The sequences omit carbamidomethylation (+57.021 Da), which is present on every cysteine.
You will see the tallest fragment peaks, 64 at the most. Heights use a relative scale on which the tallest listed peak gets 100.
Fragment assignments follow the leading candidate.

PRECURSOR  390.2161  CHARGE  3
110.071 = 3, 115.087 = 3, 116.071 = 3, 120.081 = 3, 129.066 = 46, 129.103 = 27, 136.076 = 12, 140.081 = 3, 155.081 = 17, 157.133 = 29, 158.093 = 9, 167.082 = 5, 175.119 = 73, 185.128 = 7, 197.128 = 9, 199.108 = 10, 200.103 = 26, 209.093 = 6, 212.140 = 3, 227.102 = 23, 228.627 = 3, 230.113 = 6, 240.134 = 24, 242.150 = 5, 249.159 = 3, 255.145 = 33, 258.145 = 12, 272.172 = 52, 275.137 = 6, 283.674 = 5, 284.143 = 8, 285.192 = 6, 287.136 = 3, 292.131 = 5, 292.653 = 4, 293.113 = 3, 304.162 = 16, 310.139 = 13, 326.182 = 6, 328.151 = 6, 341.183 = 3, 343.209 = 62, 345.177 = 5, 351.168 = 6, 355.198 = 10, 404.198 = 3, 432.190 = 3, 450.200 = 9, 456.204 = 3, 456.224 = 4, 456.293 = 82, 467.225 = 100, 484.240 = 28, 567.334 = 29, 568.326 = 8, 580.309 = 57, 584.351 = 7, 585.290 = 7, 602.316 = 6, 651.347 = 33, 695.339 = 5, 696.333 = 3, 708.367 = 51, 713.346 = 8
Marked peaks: 157.133 -> internal-LA-CO; 158.093 -> y1-NH3; 175.119 -> y1; 185.128 -> internal-LA; 199.108 -> internal-EP-CO; 209.093 -> internal-EP-H2O; 227.102 -> internal-EP; 230.113 -> internal-TQ; 240.134 -> b2-H2O; 242.150 -> internal-QL; 255.145 -> y2-NH3; 258.145 -> b2; 272.172 -> y2; 284.143 -> b5-H2O^2+; 310.139 -> internal-PET-H2O; 326.182 -> y3-NH3; 328.151 -> internal-PET; 343.209 -> y3; 355.198 -> b3; 456.293 -> y4; 484.240 -> b4; 584.351 -> y5; 585.290 -> b5; 695.339 -> b6-H2O; 713.346 -> b6
Call: KEPETQLAPR
Reliability: very high
Other possibilities: none close
Modified residues: none; Theoretical neutral mass: 1167.6248 Da; Error: +1.4 ppm; Explained intensity: 50%; Measured neutral mass: 1167.626 Da

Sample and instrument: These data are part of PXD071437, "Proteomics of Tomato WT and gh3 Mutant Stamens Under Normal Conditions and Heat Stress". Sample source (organism): Solanum lycopersicum. Sample details: strain: Micro-Tom; material: stamens from 10 mm floral buds. Protein cleavage by trypsin. Source instrument: Q Exactive.